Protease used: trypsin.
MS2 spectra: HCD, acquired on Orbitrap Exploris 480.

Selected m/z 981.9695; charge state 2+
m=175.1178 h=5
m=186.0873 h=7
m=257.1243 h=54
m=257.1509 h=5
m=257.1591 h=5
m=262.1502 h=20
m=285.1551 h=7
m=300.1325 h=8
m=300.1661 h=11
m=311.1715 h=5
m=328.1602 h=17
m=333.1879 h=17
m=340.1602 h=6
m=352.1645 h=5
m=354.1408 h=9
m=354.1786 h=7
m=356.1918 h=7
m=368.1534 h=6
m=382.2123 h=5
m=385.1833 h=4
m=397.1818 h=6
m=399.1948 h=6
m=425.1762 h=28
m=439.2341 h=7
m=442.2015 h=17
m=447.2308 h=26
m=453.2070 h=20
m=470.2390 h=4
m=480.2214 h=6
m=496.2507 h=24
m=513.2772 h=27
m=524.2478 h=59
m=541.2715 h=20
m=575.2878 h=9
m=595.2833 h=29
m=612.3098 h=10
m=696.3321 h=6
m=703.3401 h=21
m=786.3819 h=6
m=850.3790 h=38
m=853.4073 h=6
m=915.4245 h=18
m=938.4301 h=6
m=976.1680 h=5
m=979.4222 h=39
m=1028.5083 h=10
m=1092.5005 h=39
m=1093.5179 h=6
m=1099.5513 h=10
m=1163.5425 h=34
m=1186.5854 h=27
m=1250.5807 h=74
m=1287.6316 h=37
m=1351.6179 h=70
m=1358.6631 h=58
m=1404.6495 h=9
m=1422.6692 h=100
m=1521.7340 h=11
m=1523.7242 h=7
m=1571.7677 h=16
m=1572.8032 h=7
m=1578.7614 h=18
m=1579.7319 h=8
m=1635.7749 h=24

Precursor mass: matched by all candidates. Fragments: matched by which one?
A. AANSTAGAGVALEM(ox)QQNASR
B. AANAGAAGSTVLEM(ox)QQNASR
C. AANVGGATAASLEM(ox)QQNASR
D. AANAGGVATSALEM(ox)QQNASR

D.

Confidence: 99%
Annotation: 175.12 [y1], 186.09 [AN internal], 257.12 [b3], 262.15 [y2], 285.16 [AGGV internal], 300.17 [a4], 328.16 [b4], 333.19 [y3], 368.15 [b5-NH3], 385.18 [b5], 425.18 [b6-NH3], 442.20 [b6], 447.23 [y4], 513.28 [a7], 524.25 [b7-NH3], 541.27 [b7], 575.29 [y5], 595.28 [b8-NH3], 612.31 [b8], 696.33 [b9-NH3], 703.34 [y6], 786.38 [y7-CH4SO], 850.38 [y7], 853.41 [b11-H2O], 915.42 [y8-CH4SO], 979.42 [y8], 1028.51 [y9-CH4SO], 1092.50 [y9], 1099.55 [y10-CH4SO], 1163.54 [y10], 1186.59 [y11-CH4SO], 1250.58 [y11], 1287.63 [y12-CH4SO], 1351.62 [y12], 1358.66 [y13-CH4SO], 1404.65 [y13-H2O], 1422.67 [y13], 1521.73 [y14], 1571.77 [y16-CH4SO], 1578.76 [y15], 1635.77 [y16]